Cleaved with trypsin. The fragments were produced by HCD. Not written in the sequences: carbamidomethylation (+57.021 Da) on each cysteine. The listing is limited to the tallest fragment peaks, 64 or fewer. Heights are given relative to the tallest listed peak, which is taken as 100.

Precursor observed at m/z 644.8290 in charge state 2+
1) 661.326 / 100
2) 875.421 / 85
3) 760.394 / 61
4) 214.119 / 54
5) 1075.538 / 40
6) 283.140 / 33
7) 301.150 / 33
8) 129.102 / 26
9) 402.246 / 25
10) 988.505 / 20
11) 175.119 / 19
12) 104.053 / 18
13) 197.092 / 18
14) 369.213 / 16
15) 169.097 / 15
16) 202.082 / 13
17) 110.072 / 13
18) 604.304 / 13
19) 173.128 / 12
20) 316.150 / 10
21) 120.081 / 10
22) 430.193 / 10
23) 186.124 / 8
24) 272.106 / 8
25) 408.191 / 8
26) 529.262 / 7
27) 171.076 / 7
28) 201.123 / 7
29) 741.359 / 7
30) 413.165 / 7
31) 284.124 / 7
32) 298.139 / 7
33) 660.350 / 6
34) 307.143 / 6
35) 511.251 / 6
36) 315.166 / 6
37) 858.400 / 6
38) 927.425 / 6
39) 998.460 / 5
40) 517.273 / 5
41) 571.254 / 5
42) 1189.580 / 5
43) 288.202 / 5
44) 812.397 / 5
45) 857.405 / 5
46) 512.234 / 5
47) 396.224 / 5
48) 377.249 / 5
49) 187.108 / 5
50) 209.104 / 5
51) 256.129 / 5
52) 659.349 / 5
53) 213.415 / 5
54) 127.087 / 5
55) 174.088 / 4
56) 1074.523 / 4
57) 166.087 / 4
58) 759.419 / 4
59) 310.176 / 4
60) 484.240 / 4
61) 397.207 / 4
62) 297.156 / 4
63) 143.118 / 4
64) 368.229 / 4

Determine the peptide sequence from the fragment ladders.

The precursor's neutral mass is 1287.643 Da, given m/z 644.8290 and charge 2+.

y ions: C-terminus first, starting mass water plus a proton (19.018):
y1 175.119: +156.101 = R
y2 288.202: +113.083 = L/I
y3 402.246: +114.044 = N
y4 517.273: +115.027 = D
y5 604.304: +87.031 = S
y6 661.326: +57.022 = G
y7 760.394: +99.068 = V
y8 875.421: +115.027 = D
y9 988.505: +113.084 = L/I
y10 1075.538: +87.033 = S
y11 1189.580: +114.042 = N
Between the last y ion and the whole peptide (MH+): 99.07 = V

We read the b series from the N-terminus, starting from a proton (1.007):
b2 214.119: +213.112 = a gap, perhaps G + R, or N + V
b3 301.150: +87.031 = S
b5 529.262: +228.112 = a gap, perhaps D + L/I, or E + V, or M + P

Peptide: VNSLDVGSDNIR | calculated mass: 1287.642 Da. The masses do not tell L from I, so that choice is not read from the ladders.

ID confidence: very strong, 99%
Labelled peaks:
m/z 175.119: y1
m/z 288.202: y2
m/z 402.246: y3
m/z 517.273: y4
m/z 604.304: y5
m/z 661.326: y6
m/z 760.394: y7
m/z 875.421: y8
m/z 988.505: y9
m/z 1075.538: y10
m/z 1189.580: y11
m/z 214.119: b2
m/z 301.150: b3
m/z 529.262: b5
m/z 857.405: y8-H2O
m/z 858.400: y8-NH3
m/z 197.092: b2-NH3
m/z 283.140: b3-H2O
m/z 284.124: b3-NH3
m/z 396.224: b4-H2O
m/z 397.207: b4-NH3
m/z 511.251: b5-H2O
m/z 512.234: b5-NH3
m/z 186.124: a2
m/z 173.128: internal SL-CO
m/z 174.088: internal NS-CO
m/z 201.123: internal SL
m/z 202.082: internal NS
m/z 297.156: internal NSL-H2O
m/z 298.139: internal SLD-H2O
m/z 315.166: internal NSL
m/z 316.150: internal SLD
m/z 430.193: internal NSLD